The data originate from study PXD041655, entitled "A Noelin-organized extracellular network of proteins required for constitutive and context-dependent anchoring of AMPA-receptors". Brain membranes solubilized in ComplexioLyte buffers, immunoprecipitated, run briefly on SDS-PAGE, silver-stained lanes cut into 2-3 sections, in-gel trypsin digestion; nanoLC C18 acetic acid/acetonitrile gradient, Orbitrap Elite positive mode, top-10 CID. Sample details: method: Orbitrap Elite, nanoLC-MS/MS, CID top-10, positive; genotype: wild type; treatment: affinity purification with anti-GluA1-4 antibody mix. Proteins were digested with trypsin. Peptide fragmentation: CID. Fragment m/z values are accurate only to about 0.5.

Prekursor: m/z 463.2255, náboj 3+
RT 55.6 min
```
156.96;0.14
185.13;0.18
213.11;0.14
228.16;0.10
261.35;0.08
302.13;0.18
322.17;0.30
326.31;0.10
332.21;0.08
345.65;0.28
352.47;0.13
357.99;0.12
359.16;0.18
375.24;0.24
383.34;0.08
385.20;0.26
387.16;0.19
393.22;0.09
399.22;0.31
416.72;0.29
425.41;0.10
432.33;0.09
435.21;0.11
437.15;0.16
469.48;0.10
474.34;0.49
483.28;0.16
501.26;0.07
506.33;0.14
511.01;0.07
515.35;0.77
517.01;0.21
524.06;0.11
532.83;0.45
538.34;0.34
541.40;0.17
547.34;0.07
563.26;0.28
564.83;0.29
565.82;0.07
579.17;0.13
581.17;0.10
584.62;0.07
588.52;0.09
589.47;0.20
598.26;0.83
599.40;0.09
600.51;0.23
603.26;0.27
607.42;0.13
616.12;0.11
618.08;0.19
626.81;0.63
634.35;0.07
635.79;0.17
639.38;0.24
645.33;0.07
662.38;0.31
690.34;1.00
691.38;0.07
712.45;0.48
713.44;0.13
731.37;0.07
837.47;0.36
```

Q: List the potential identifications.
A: VGMVQFSTSEFR
Confidence: confident, 99%

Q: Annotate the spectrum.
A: 322.17 = y2, 375.24 = b7^2+, 387.16 = b4, 416.72 = b8-H2O^2+, 469.48 = b9^2+, 501.26 = y8^2+, 515.35 = b5, 538.34 = y4, 598.26 = b11-H2O^2+, 607.42 = b11^2+ or y10-H2O^2+, 639.38 = y5, 662.38 = b6, 731.37 = b7-H2O

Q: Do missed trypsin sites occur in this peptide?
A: None were missed.

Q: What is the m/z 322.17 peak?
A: m/z 322.17 is y2: the last 2 residues (FR), charge 1+.